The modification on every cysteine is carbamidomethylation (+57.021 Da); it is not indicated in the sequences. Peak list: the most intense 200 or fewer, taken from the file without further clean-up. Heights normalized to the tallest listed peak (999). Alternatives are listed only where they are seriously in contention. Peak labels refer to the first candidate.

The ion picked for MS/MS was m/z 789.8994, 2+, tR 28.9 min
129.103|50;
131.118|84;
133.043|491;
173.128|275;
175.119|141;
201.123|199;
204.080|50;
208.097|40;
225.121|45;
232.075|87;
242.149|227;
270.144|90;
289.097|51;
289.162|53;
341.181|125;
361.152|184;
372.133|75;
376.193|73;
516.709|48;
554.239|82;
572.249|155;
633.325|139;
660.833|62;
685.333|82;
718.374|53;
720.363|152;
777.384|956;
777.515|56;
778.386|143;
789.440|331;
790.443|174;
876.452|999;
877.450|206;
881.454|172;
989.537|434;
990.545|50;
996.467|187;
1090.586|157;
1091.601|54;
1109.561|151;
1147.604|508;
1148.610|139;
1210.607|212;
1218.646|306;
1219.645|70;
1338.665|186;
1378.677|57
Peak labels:
m/z 133.043: immonium C(cam)
m/z 173.128: a2
m/z 175.119: y1
m/z 201.123: b2
m/z 204.080: internal CA-28
m/z 232.075: internal CA
m/z 289.097: internal CAG
m/z 289.162: y2
m/z 361.152: b3
m/z 376.193: y3
m/z 572.249: b6-18
m/z 633.325: y6
m/z 685.333: b7-18
m/z 720.363: y7
m/z 777.384: y8
m/z 778.386: y8 isotope
m/z 876.452: y9
m/z 877.450: y9 isotope
m/z 989.537: y10
m/z 990.545: y10 isotope
m/z 1090.586: y11
m/z 1147.604: y12
m/z 1148.610: y12 isotope
m/z 1218.646: y13
m/z 1219.645: y13 isotope
m/z 1378.677: y14
Match: SLCAGTIVGSGTVSNR
Certainty: high, 99%
Chemical formula: C63H111N21O24S | Share of listed intensity explained: 71% | Bonds covered: 12 of 15 | Source protein: Fumarylacetoacetase superfamily protein (CCNA_02614, A0A0H3CB03) | Residues: 252-267 | Taxon: Caulobacter vibrioides | Order not fixed by the main ion series: S1-L2, G11-V13

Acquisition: Source species: Caulobacter vibrioides. Formaldehyde-crosslinked cells grown in M2G with xylose were lysed (French press, Triton X-100), anti-FLAG magnetic bead pull-down, on-bead trypsin digestion, C18 cleanup, LC-MS/MS on Q Exactive Plus. Proteins were cut into peptides with trypsin. The instrument in this experiment was Q Exactive Plus; ions were fragmented by HCD.